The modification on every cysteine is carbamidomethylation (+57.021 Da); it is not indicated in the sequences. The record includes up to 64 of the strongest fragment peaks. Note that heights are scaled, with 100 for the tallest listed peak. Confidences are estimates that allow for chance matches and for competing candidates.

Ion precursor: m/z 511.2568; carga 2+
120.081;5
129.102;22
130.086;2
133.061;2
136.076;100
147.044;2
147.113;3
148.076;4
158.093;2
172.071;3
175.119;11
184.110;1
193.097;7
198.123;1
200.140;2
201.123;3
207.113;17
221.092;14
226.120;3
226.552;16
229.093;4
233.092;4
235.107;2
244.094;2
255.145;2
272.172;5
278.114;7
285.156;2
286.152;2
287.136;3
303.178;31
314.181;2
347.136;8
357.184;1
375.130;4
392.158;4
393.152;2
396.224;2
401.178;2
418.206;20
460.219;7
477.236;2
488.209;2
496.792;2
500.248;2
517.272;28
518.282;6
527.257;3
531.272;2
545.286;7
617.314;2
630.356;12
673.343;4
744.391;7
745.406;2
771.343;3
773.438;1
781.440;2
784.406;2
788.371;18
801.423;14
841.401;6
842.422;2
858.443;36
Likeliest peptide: YGGNLVDGAR
P(correct): 99%
Modifications: none | Cleavages seen: 8 of 9 | Species: Fervidobacterium pennivorans | Observed mass: 1020.499 Da | Peptide ends: one end was not made by the enzyme
Matched peaks: {"immonium Y": 136.08, "y9": 858.44, "y3": 303.18, "y5": 517.27, "y4": 418.21, "y8": 801.42, "b2": 221.09, "y6": 630.36, "y1": 175.12, "b3": 278.11, "y7": 744.39, "a2": 193.10, "b4": 392.16, "int. GGN": 229.09, "b4-NH3": 375.13, "int. GN": 172.07, "y1-NH3": 158.09, "y4-NH3": 401.18, "b5-NH3": 488.21, "y3-NH3": 286.15, "int. DGA": 244.09, "y5-NH3": 500.25, "int. GNL": 285.16}

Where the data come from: The sample comes from Fervidobacterium pennivorans DSM 9078. Sample details: strain: DSM 9078; genome: CP003260. The sample was digested using trypsin. Note that the instrument was Orbitrap Exploris 480.